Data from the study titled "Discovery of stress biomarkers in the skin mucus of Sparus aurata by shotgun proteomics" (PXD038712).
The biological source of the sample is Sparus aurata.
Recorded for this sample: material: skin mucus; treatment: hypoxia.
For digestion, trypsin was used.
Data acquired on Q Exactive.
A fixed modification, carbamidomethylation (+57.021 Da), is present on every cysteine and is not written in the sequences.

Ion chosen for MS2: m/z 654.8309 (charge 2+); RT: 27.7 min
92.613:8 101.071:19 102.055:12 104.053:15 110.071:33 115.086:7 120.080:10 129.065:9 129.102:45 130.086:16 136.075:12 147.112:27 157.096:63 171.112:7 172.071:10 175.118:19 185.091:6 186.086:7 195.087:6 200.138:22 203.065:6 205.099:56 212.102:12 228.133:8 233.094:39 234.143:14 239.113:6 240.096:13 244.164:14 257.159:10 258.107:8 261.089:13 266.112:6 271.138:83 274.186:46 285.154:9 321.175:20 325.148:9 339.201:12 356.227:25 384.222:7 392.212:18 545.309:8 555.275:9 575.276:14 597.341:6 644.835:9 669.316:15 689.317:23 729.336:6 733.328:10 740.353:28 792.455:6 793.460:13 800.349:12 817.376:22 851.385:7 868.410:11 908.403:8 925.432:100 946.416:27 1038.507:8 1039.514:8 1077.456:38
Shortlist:
1. VGNIGQANYASSK	firm, 99%
Modifications: none
Chemical formula: C55H89N17O20
Calculated monoisotopic mass: 1307.6470 Da
Share of listed intensity explained: 51%
Bonds covered: 11 of 12
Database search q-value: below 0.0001
Protein: (3R)-3-hydroxyacyl-CoA dehydrogenase (HSD17B8, A0A671XDU3)
Protein positions: 184-196
Observed mass: 1307.647 Da
Order not shown by the fragments: V1-G2
Peak labels:
- 925.432: y9
- 271.138: b3
- 157.096: b2
- 129.102: a2
- 740.353: y7
- 147.112: y1
- 356.227: a4
- 200.138: NI-CO internal
- 321.175: y3
- 101.071: imm(Q)
- 392.212: y4
- 130.086: y1-NH3
- 669.316: y6
- 234.143: y2
- 136.075: imm(Y)
- 868.410: y8
- 172.071: GN internal
- 555.275: y5
- 285.154: GNI internal
- 1038.507: y10
- 1039.514: y10 iso1
- 228.133: NI internal
- 908.403: y9-NH3
- 171.112: IG internal
- 186.086: GQ internal
- 851.385: y8-NH3
- 384.222: b4
Looks chimeric with: TMMEQNGEDVR (2+, m/z 655.28): y1 175.118, b2 233.094, y2 274.186, y5 575.276, y6 689.317, y7 817.376, y8 946.416, y9 1077.456